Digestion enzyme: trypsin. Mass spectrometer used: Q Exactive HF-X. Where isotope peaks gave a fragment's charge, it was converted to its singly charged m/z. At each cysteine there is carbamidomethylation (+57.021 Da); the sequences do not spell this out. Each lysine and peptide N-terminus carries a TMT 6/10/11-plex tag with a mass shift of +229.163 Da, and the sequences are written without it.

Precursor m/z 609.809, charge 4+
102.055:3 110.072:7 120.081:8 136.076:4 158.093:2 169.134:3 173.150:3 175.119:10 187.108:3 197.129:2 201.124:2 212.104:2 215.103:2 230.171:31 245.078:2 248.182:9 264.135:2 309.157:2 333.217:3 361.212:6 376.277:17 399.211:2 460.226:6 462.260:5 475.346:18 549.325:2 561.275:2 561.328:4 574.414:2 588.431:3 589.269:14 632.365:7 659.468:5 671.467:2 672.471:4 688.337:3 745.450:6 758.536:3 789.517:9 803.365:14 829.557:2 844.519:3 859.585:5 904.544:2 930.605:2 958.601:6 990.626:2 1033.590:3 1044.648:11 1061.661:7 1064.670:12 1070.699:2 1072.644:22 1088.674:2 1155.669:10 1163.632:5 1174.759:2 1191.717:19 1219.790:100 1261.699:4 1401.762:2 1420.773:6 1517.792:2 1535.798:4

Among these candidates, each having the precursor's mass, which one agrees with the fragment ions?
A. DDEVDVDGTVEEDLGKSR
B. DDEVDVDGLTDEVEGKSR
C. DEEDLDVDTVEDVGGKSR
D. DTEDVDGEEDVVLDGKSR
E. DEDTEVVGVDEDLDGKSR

Answer A: DDEVDVDGTVEEDLGKSR. Matching b and y ions: 9 for A, 7 for B, 1 for C, 2 for D and 3 for E.

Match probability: 0.99
Fragment matches: 230.17 is cleaved tag, 803.37 is b5, 589.27 is b3, 175.12 is y1, 789.52 is y5, 460.23 is b2, 1261.70 is y9, 688.34 is b4, 102.06 is immonium E, 1033.59 is y7, 561.28 is a3, 904.54 is y6, 1401.76 is y11-H2O, 158.09 is y1-NH3